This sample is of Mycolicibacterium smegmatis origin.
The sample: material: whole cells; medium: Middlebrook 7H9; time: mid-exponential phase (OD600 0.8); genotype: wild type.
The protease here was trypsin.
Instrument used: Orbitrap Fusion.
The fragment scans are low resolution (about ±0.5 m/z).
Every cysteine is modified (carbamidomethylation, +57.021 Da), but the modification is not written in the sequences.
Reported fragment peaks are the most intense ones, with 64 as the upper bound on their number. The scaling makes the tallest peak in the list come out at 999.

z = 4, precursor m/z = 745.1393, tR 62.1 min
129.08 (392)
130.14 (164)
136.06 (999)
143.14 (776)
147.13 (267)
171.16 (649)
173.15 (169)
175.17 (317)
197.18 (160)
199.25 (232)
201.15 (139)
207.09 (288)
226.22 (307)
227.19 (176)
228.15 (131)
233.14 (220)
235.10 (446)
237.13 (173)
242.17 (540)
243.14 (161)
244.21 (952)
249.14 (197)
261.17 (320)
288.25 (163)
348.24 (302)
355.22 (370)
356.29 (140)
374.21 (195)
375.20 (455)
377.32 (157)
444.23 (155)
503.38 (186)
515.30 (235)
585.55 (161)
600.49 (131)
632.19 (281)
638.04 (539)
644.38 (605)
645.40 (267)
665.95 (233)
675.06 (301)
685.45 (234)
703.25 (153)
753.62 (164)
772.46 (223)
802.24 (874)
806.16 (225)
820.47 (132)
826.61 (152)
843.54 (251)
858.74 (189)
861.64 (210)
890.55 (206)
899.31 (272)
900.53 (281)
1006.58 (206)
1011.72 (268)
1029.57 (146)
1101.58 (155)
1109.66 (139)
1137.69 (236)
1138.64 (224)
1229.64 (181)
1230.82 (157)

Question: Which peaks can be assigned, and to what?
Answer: 129.08 is y1-H2O | 136.06 is imm(Y) | 147.13 is y1 | 226.22 is y2-H2O | 237.13 is a2 | 244.21 is y2 | 444.23 is y4 | 515.30 is y5 | 632.19 is b16(3+) | 638.04 is b10(2+) | 675.06 is b17(3+) | 685.45 is y7 | 843.54 is y9 | 861.64 is b14-H2O(2+) | 899.31 is b15(2+) or y25-H2O(3+) | 1006.58 is b8 | 1011.72 is b17(2+) | 1109.66 is y21(2+) or a9 | 1137.69 is b9

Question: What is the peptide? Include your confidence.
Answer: YTELRPFVMHINHTGPQLSAGLAAEPK, probability 99%